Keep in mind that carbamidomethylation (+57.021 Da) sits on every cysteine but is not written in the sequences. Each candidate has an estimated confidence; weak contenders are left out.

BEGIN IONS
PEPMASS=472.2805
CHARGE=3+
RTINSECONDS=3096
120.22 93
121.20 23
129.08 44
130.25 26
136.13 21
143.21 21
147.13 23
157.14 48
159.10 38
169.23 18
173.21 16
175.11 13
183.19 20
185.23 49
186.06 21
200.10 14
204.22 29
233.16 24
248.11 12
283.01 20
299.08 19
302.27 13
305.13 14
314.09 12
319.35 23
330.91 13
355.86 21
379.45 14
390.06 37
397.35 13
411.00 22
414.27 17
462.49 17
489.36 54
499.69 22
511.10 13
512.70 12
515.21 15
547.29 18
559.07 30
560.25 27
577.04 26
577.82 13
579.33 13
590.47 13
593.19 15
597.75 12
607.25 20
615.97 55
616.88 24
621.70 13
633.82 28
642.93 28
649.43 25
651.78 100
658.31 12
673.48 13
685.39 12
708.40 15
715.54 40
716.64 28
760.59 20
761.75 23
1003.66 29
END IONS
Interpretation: LANLDKSLAGLATK
Confidence: near certain, 99%
Modifications: none; Formula: C62H111N17O20; Precursor mass error: +0.4 ppm; From protein: Translation initiation factor 2 (TK0001_5588, A0A2N9AXV3); Residues: 341-354; Precursor neutral mass: 1413.820 Da
Ions assigned:
129.08 → y1-H2O
147.13 → y1
157.14 → a2
185.23 → b2
248.11 → y2
302.27 → y3-NH3
319.35 → y3
489.36 → y5
559.07 → y11++
615.97 → y12++
651.78 → y13++
673.48 → y7
760.59 → y8
1003.66 → y10

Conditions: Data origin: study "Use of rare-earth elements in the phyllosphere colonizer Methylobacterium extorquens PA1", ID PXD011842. The sample analysed here came from Methylorubrum extorquens PA1. Sample details: strain: PA1; material: bacterial cells; setting: in planta (Arabidopsis thaliana phyllosphere). Digestion enzyme: trypsin. The fragmentation method was HCD, and the measurements were made on Orbitrap Fusion. Expect fragment mass errors of up to 0.5 m/z.